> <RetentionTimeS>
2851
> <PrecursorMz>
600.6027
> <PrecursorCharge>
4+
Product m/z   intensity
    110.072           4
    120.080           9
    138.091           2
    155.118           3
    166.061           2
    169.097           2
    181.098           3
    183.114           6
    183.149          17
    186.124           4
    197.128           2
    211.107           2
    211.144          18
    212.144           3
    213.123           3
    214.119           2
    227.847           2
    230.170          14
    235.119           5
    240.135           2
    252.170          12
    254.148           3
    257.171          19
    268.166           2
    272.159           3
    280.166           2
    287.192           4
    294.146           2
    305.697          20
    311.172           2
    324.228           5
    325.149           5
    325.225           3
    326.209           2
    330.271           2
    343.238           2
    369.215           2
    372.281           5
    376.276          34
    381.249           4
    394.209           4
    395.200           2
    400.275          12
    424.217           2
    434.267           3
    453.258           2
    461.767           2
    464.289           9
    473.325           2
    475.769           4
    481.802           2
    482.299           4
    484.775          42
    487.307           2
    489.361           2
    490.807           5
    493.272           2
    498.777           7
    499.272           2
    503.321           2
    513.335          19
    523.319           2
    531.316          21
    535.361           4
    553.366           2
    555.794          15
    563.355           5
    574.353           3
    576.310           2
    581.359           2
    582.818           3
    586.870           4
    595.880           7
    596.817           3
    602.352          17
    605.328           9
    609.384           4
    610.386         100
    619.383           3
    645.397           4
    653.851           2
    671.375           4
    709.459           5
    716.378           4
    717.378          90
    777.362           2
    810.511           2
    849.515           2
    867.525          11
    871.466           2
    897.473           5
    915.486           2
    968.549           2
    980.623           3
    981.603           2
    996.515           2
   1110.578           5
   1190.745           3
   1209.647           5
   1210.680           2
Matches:
#1 (tmt)-GIMADPT(-h2o)VNVPLLGTVPHK(tmt) [80%]
#2 something else [20%]
Measured neutral mass: 2398.382 Da
Assigned peaks:
y1 +K(tmt) 376.276
y2 +H 513.335
y2^2 257.171
y3 +P 610.386
y3^2 305.697
y4 +V 709.459
y5 +T 810.511
y6 +G 867.525
y6^2 434.267
y7^2 +L 490.807
y9 +PL 1190.745
y9^2 595.880
b1 +(tmt)-G 287.192
b2 +I 400.275
b3 +M 531.316
b4 +A 602.352
b5 +D 717.378
b7 +PT(-h2o) 897.473
b9 +VN 1110.578
b10 +V 1209.647
y6-H2O 849.515
y7-H2O^2 481.802
y7-NH3^2 482.299
y9-H2O^2 586.870
a2 372.281
a3 503.321
T(-h2o)V-CO internal 155.118
PT(-h2o) internal 181.098
T(-h2o)V internal 183.114
PL-CO internal 183.149
VN-CO internal 186.124
VP internal 197.128
PL internal 211.144
VN internal 214.119
PH internal 235.119
LGT-H2O internal 254.148
LGT internal 272.159
PT(-h2o)V internal 280.166
NVP internal 311.172
PLL internal 324.228
PLLG internal 381.249
PT(-h2o)VN internal 394.209
imm. H 110.072
whole tag 230.170

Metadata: Sample organism: Homo sapiens. Conditions of this sample: material: vitreous humor. The sample was digested using trypsin. Fragmentation: HCD; instrument: Orbitrap Exploris 480.